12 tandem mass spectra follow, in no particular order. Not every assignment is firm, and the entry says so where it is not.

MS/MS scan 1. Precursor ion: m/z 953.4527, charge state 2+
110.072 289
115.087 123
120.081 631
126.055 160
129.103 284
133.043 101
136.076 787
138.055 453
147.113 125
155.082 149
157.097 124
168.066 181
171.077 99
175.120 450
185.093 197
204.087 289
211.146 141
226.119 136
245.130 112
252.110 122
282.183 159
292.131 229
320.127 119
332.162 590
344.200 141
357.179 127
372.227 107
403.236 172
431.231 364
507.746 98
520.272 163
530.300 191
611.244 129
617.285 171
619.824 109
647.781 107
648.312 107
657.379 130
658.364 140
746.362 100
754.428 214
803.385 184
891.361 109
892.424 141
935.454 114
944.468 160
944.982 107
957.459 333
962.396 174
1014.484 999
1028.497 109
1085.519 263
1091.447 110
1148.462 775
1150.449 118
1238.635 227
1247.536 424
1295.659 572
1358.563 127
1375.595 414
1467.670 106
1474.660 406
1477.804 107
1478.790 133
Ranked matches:
1. AGYFGDPLAPNPADK[+57.0215]C[+57.0215]R (uncertain)
Ion assignments: 175.120 [y1]; 520.272 [y3]; 803.385 [y6]; 1014.484 [y8]; 507.746 [y8^2]; 1085.519 [y9]; 1295.659 [y11]; 292.131 [b3]; 611.244 [b6]; 892.424 [b9]; 617.285 [y4-18]; 282.183 [PLA internal]; 320.127 [FGD internal]; 120.081 [imm. F]; 133.043 [imm. C(cam)]; 136.076 [imm. Y]

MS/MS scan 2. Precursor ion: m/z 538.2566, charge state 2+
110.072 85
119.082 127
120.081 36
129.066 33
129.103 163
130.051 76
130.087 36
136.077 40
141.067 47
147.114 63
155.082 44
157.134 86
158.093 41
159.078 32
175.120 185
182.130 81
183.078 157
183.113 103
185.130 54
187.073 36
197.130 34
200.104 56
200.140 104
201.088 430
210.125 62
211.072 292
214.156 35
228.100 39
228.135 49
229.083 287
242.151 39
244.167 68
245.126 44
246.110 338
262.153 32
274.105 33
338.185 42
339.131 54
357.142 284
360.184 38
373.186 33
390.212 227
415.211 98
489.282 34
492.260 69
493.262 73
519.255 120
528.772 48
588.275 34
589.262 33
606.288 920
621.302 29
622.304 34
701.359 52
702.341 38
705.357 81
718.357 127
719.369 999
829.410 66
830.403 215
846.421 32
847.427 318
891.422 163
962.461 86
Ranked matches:
1. [+42.0106]-DAQISEGASR (favoured)
Ion assignments: 175.120 [y1]; 262.153 [y2]; 390.212 [y4]; 519.255 [y5]; 606.288 [y6]; 719.369 [y7]; 847.427 [y8]; 229.083 [b2]; 357.142 [b3]; 158.093 [y1-17]; 245.126 [y2-17]; 373.186 [y4-17]; 588.275 [y6-18]; 589.262 [y6-17]; 701.359 [y7-18]; 702.341 [y7-17]; 830.403 [y8-17]; 415.211 [y8-18^2]; 211.072 [b2-18]; 339.131 [b3-18]; 130.051 [a1]; 201.088 [a2]; 129.066 [GA internal]; 141.067 [AS-18 internal]; 159.078 [AS internal]; 187.073 [EG internal]; 200.104 [AQ internal]; 214.156 [QI-28 internal]; 242.151 [QI internal]; 274.105 [SEG internal]

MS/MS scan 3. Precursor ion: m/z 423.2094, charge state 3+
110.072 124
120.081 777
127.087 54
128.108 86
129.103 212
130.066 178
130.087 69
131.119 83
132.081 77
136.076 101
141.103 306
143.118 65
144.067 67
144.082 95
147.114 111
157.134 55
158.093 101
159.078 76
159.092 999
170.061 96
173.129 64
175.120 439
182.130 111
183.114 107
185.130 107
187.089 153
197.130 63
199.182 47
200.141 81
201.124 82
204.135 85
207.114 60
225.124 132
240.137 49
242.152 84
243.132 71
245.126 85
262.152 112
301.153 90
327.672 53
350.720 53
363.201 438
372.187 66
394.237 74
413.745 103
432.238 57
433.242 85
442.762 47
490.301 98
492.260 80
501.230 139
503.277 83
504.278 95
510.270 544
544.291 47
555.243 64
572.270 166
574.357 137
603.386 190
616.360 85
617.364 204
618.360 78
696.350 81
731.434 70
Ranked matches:
1. KD[+57.0215]AEAWFTSR (uncertain)
2. K[+57.0215]DAEAWFTSR (outside chance)
3. [+57.0215]-KDAEAWFTSR (outside chance)
Ion assignments (top candidate): 175.120 [y1]; 262.152 [y2]; 363.201 [y3]; 510.270 [y4]; 696.350 [y5]; 301.153 [b2]; 372.187 [b3]; 501.230 [b4]; 572.270 [b5]; 158.093 [y1-17]; 245.126 [y2-17]; 492.260 [y4-18]; 555.243 [b5-17]; 120.081 [imm. F]; 159.092 [imm. W]

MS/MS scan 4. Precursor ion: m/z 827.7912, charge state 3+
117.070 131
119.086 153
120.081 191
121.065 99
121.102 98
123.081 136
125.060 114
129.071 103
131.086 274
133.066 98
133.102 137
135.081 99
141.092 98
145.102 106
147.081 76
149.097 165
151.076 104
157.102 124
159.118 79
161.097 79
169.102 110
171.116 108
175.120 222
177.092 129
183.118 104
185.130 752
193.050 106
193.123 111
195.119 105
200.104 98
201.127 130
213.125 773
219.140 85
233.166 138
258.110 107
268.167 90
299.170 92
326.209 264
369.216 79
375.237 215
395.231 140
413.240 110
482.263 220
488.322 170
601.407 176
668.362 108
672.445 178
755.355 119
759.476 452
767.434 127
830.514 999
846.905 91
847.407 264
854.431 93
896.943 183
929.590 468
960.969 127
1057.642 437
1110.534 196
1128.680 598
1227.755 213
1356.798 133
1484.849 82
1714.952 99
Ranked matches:
1. [+42.0106]-AVLSSPAVTEQEVAQVASAILSLR (probable)
Ion assignments: 175.120 [y1]; 375.237 [y3]; 488.322 [y4]; 601.407 [y5]; 672.445 [y6]; 759.476 [y7]; 830.514 [y8]; 929.590 [y9]; 1057.642 [y10]; 1128.680 [y11]; 1227.755 [y12]; 1356.798 [y13]; 1484.849 [y14]; 1714.952 [y16]; 213.125 [b2]; 326.209 [b3]; 413.240 [b4]; 668.362 [b7]; 767.434 [b8]; 395.231 [b4-18]; 482.263 [b5-18]; 185.130 [a2]; 200.104 [AQ internal]; 258.110 [EQ internal]; 268.167 [PAV internal]; 369.216 [PAVT internal]

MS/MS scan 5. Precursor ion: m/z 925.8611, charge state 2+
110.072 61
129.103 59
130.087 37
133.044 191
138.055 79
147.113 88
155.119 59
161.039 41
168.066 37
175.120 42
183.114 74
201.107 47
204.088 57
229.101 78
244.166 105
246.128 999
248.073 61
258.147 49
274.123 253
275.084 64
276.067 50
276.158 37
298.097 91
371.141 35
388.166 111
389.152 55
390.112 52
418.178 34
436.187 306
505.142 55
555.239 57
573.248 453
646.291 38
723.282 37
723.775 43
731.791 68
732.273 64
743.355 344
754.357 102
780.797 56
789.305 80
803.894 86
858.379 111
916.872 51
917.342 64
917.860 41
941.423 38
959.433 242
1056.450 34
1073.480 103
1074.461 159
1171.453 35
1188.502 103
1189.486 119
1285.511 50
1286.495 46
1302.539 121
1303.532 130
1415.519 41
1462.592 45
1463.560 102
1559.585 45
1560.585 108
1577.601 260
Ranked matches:
1. C[+57.0215]LNC[+57.0215]NDN[+0.9840]TDGIHC[+57.0215]EK (probable)
Ion assignments: 147.113 [y1]; 276.158 [y2]; 436.187 [y3]; 573.248 [y4]; 743.355 [y6]; 858.379 [y7]; 959.433 [y8]; 1074.461 [y9]; 1189.486 [y10]; 1303.532 [y11]; 1463.560 [y12]; 1577.601 [y13]; 789.305 [y13^2]; 274.123 [b2]; 388.166 [b3]; 129.103 [y1-18]; 130.087 [y1-17]; 258.147 [y2-18]; 418.178 [y3-18]; 555.239 [y4-18]; 941.423 [y8-18]; 1056.450 [y9-18]; 1285.511 [y11-18]; 1286.495 [y11-17]; 723.282 [y12-18^2]; 723.775 [y12-17^2]; 1559.585 [y13-18]; 1560.585 [y13-17]; 780.797 [y13-17^2]; 371.141 [b3-17]; 133.044 [a1]; 246.128 [a2]; 917.342 [p-17^2]; 275.084 [NC[+57.0215] internal]; 298.097 [HC[+57.0215] internal]; 390.112 [C[+57.0215]ND internal]; 110.072 [imm. H]

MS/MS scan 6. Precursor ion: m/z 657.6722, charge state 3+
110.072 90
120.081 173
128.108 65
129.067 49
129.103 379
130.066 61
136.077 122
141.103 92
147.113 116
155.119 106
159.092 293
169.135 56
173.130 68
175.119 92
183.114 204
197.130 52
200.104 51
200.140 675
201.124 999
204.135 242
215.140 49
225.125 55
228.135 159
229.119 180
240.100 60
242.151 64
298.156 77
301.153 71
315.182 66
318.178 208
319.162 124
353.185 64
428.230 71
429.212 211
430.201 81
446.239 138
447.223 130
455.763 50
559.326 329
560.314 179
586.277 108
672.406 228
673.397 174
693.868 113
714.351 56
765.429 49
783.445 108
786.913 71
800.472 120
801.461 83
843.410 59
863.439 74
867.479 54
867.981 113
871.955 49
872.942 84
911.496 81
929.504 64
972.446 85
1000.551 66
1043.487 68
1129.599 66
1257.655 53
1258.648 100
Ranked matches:
1. N[+0.9840]LGNWKEEAQQLLQNGK (favoured)
2. NLGN[+0.9840]WKEEAQQLLQNGK (outside chance)
3. NLGNWKEEAQ[+0.9840]QLLQNGK (outside chance)
Ion assignments (top candidate): 147.113 [y1]; 204.135 [y2]; 318.178 [y3]; 446.239 [y4]; 559.326 [y5]; 672.406 [y6]; 800.472 [y7]; 1257.655 [y11]; 871.955 [y15^2]; 229.119 [b2]; 714.351 [b6]; 843.410 [b7]; 972.446 [b8]; 1043.487 [b9]; 586.277 [b10^2]; 129.103 [y1-18]; 301.153 [y3-17]; 428.230 [y4-18]; 429.212 [y4-17]; 783.445 [y7-17]; 911.496 [y8-17]; 863.439 [y15-17^2]; 201.124 [a2]; 200.104 [AQ internal]; 242.151 [QL internal]; 315.182 [WK internal]; 159.092 [imm. W]

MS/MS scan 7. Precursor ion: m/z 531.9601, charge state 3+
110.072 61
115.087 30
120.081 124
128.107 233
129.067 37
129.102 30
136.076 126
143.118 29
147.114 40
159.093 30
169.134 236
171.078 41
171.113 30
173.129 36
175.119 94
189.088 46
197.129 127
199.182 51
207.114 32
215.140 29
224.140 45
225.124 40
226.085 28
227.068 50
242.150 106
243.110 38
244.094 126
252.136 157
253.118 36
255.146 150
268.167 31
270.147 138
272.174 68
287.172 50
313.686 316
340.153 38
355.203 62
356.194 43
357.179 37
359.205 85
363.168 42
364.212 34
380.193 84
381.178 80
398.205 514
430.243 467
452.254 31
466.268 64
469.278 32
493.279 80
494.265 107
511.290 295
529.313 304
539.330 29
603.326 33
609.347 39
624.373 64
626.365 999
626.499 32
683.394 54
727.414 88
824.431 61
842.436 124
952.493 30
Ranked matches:
1. [+42.0106]-INQLLQDTPVASPR (favoured)
Ion assignments: 175.119 [y1]; 272.174 [y2]; 359.205 [y3]; 430.243 [y4]; 529.313 [y5]; 626.365 [y6]; 313.686 [y6^2]; 727.414 [y7]; 364.212 [y7^2]; 842.436 [y8]; 270.147 [b2]; 398.205 [b3]; 511.290 [b4]; 624.373 [b5]; 255.146 [y2-17]; 207.114 [y4-17^2]; 355.203 [y7-18^2]; 824.431 [y8-18]; 952.493 [y9-18]; 252.136 [b2-18]; 253.118 [b2-17]; 380.193 [b3-18]; 381.178 [b3-17]; 493.279 [b4-18]; 494.265 [b4-17]; 128.107 [a1]; 242.150 [a2]; 143.118 [VA-28 internal]; 169.134 [PV-28 internal]; 171.113 [VA internal]; 197.129 [PV internal]; 243.110 [NQ internal]; 244.094 [QD internal]; 268.167 [PVA internal]; 356.194 [NQL internal]; 357.179 [LQD internal]; 452.254 [PVASP internal]; 469.278 [NQLL internal]

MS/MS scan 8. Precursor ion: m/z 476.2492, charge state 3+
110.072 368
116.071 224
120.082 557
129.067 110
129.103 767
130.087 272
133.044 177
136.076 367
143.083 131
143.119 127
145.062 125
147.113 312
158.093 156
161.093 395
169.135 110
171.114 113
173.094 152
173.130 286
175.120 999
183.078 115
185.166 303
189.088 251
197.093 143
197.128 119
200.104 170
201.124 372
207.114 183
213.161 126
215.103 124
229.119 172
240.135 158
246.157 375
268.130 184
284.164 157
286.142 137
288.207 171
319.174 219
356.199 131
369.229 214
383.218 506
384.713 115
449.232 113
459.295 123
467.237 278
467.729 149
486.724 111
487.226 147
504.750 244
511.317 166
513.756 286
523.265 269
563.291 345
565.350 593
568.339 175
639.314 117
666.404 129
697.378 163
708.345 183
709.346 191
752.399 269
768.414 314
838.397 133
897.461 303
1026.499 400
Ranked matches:
1. TSLVEEAEK[+57.0215]HAR (favoured)
2. TSLVEEAE[+57.0215]KHAR (outside chance)
Ion assignments (top candidate): 175.120 [y1]; 246.157 [y2]; 383.218 [y3]; 568.339 [y4]; 697.378 [y5]; 768.414 [y6]; 384.713 [y6^2]; 897.461 [y7]; 449.232 [y7^2]; 1026.499 [y8]; 513.756 [y8^2]; 563.291 [y9^2]; 189.088 [b2]; 158.093 [y1-17]; 504.750 [y8-18^2]; 284.164 [b3-18]; 161.093 [a2]; 523.265 [AEK[+57.0215]H internal]; 110.072 [imm. H]

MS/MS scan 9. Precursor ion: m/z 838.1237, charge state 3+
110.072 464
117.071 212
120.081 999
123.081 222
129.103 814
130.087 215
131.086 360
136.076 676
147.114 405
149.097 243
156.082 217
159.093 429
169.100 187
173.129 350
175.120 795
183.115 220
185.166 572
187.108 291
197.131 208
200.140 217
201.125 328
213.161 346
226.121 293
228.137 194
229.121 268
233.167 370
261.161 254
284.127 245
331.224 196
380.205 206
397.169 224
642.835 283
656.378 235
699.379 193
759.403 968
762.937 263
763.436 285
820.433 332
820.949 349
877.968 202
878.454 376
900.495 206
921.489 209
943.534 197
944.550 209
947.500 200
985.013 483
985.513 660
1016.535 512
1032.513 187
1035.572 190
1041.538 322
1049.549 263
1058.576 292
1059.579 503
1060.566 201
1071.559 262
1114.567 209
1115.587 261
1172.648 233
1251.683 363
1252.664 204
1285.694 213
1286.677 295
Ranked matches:
1. LN[+0.9840]GGKVQLNLMDLVSGIPATQSQK (uncertain)
2. LNGGKVQLN[+0.9840]LMDLVSGIPATQSQK (outside chance)
Ion assignments (top candidate): 147.114 [y1]; 759.403 [y7]; 380.205 [y7^2]; 1016.535 [y10]; 229.121 [b2]; 642.835 [b12^2]; 699.379 [b13^2]; 820.949 [b16^2]; 129.103 [y1-18]; 130.087 [y1-17]; 201.125 [a2]

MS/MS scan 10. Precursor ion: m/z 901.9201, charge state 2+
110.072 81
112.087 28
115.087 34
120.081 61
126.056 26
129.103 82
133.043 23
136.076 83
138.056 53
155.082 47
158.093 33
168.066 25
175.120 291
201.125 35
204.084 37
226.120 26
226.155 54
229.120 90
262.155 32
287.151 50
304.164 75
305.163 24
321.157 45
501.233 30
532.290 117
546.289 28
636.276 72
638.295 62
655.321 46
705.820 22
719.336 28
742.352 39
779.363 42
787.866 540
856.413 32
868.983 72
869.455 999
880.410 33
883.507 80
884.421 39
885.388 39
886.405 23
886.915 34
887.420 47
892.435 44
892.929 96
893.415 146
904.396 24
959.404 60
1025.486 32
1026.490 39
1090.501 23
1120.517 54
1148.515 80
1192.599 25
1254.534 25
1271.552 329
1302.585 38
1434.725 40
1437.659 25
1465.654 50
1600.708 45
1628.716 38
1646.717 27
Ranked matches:
1. VEFRPSQGC[+57.0215]SPGYYR (secure)
Ion assignments: 175.120 [y1]; 655.321 [y5]; 742.352 [y6]; 959.404 [y8]; 1271.552 [y11]; 636.276 [y11^2]; 787.866 [y13^2]; 229.120 [b2]; 532.290 [b4]; 1148.515 [b10]; 1302.585 [b12]; 1465.654 [b13]; 1628.716 [b14]; 158.093 [y1-17]; 321.157 [y2-17]; 638.295 [y5-17]; 1254.534 [y11-17]; 705.820 [y12-17^2]; 884.421 [b8-17]; 201.125 [a2]; 1120.517 [a10]; 1437.659 [a13]; 893.415 [p-17^2]; 155.082 [PG internal]; 112.087 [imm. R-17]; 120.081 [imm. F]; 133.043 [imm. C(cam)]; 136.076 [imm. Y]

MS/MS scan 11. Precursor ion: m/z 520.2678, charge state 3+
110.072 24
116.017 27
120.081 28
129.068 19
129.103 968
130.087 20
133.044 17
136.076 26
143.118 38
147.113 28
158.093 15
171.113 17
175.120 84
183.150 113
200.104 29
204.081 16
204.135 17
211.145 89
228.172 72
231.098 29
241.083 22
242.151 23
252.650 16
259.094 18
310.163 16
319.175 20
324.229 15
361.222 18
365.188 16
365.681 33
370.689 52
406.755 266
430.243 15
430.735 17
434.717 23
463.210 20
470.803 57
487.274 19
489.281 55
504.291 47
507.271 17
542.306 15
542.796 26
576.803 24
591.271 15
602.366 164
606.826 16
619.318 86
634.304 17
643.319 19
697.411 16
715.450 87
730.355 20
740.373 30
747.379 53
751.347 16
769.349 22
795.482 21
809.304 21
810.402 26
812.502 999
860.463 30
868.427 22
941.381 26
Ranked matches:
1. EEAQQLLQN[+0.9840]GKSGR (probable)
Ion assignments: 175.120 [y1]; 319.175 [y3]; 504.291 [y5]; 252.650 [y5^2]; 619.318 [y6]; 310.163 [y6^2]; 747.379 [y7]; 860.463 [y8]; 430.735 [y8^2]; 487.274 [y9^2]; 259.094 [b2]; 158.093 [y1-17]; 430.243 [y4-17]; 730.355 [y7-17]; 365.188 [y7-18^2]; 365.681 [y7-17^2]; 542.306 [y10-18^2]; 542.796 [y10-17^2]; 606.826 [y11-17^2]; 241.083 [b2-18]; 231.098 [a2]

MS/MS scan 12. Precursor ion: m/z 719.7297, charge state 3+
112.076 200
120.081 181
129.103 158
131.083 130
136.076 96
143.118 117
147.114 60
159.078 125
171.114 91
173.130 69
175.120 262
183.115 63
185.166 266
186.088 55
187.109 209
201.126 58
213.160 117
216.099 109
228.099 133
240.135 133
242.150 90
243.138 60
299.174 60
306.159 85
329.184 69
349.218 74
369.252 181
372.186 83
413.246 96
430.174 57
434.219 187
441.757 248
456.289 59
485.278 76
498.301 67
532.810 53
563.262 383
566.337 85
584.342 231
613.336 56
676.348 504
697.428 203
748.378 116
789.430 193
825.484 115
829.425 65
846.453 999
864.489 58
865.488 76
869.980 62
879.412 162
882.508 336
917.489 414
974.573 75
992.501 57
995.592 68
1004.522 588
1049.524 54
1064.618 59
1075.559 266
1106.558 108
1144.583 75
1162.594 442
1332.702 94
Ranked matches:
1. LVK[+27.9949]SQLQGLSASAGLLEQMR (favoured)
2. [+27.9949]-LVKSQLQGLSASAGLLEQMR (outside chance)
3. LVKS[+27.9949]QLQGLSASAGLLEQMR (outside chance)
Ion assignments (top candidate): 175.120 [y1]; 306.159 [y2]; 434.219 [y3]; 563.262 [y4]; 676.348 [y5]; 789.430 [y6]; 846.453 [y7]; 917.489 [y8]; 1004.522 [y9]; 1075.559 [y10]; 1162.594 [y11]; 1332.702 [y13]; 213.160 [b2]; 369.252 [b3]; 456.289 [b4]; 584.342 [b5]; 697.428 [b6]; 349.218 [b6^2]; 825.484 [b7]; 413.246 [b7^2]; 882.508 [b8]; 441.757 [b8^2]; 995.592 [b9]; 498.301 [b9^2]; 829.425 [y7-17]; 1144.583 [y11-18]; 566.337 [b5-18]; 864.489 [b8-18]; 865.488 [b8-17]; 1064.618 [b10-18]; 532.810 [b10-18^2]; 185.166 [a2]; 131.083 [SA-28 internal]; 143.118 [GL-28 internal]; 159.078 [SA internal]; 171.114 [GL internal]; 173.130 [LS-28 internal]; 183.115 [LS-18 internal]; 186.088 [QG internal]; 201.126 [LS internal]; 216.099 [SQ internal]; 242.150 [QL internal]; 299.174 [LQG internal]; 329.184 [SQL internal]; 372.186 [K[+27.9949]SQ internal]

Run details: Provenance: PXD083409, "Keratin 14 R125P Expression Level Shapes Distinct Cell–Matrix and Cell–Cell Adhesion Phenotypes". The sample analysed here came from Homo sapiens. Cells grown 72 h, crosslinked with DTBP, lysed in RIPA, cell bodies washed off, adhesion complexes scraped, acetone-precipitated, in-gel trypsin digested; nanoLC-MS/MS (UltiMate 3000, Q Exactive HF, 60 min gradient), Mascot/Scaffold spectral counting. Proteins were subjected to digestion with trypsin. The peptides were measured on Q Exactive HF.